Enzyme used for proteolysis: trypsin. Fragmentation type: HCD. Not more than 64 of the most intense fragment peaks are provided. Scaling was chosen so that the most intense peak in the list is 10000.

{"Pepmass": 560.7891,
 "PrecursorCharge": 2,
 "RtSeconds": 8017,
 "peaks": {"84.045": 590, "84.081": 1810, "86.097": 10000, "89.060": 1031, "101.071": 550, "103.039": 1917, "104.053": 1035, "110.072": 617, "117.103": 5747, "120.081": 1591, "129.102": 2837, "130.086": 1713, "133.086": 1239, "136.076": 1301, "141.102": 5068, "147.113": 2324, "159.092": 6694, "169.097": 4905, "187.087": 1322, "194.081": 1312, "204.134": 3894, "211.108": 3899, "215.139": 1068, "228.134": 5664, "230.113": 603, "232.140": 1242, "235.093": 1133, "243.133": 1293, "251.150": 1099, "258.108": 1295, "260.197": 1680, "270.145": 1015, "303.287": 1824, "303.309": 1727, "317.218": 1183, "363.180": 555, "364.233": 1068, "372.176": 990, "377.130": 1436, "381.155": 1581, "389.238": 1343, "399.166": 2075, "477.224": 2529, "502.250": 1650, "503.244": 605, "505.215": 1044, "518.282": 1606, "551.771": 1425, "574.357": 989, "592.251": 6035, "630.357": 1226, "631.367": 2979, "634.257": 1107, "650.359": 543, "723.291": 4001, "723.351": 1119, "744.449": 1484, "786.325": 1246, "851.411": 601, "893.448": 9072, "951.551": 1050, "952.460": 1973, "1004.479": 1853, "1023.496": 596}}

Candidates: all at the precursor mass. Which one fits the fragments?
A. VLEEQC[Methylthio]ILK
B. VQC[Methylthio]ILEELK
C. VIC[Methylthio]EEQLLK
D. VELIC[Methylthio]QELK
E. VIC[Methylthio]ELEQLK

Select B (VQC[Methylthio]ILEELK). Matches among the b and y ions: 2 for A, 9 for B, 2 for C, 3 for D and 2 for E.

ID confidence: very high, 99%
Assignments: y(1) 147.113; y(2) 260.197; y(3) 389.238; y(4) 518.282; y(5) 631.367; y(6) 744.449; y(7) 893.448; b(2) 228.134; b(3) 377.130; y(1)-H2O 129.102; y(1)-NH3 130.086; y(8)-NH3 1004.479; y(8)-H2O(2+) 502.250; b(2)-NH3 211.108; internal LEE 372.176; internal C[Methylthio]ILE 505.215; imm. E-H2O 84.045; imm. K-NH3 84.081; imm. L/I 86.097; imm. Q 101.071